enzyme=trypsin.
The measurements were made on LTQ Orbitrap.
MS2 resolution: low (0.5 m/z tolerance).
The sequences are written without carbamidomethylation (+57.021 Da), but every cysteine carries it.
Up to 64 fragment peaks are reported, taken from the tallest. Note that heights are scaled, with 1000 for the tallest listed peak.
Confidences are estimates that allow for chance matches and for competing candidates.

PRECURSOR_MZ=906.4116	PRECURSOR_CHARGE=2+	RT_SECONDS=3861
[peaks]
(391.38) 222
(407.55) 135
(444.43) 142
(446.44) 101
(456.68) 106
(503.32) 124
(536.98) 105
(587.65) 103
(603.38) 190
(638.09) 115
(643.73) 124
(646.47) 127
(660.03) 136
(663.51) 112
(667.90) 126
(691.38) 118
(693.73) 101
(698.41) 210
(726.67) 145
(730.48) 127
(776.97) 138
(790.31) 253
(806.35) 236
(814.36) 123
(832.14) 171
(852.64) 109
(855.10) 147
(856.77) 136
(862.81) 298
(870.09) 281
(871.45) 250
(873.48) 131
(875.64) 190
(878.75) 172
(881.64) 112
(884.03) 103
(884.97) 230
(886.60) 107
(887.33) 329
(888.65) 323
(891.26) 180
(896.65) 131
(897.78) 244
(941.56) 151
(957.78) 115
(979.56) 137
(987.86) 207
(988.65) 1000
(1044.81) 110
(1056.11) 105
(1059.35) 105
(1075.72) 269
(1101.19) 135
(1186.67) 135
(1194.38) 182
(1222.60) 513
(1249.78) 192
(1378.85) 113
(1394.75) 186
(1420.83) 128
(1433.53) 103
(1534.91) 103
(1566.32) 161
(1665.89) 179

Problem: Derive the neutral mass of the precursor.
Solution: 1810.809 Da = 2 × (m/z − 1.00728).

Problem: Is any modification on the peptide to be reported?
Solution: No reportable modification.

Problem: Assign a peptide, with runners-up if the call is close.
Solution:
  VGLCCFSPCIEQVDK (99%)

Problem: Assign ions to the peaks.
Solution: 988.65 is y8, 1222.60 is y10, 1075.72 is y9, 897.78 is p-H2O++, 806.35 is b7-H2O, 891.26 is y7, 1665.89 is b14, 873.48 is y7-H2O, 446.44 is y7++

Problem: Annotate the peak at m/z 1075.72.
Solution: m/z 1075.72: y9, the last 9 residues (SPCIEQVDK), charge 1+.

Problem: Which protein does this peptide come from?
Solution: tRNA (adenine(58)-N(1))-methyltransferase catalytic subunit TRM61 (GCD14, P46959), residues 224 to 238.

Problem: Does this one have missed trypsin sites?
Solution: None.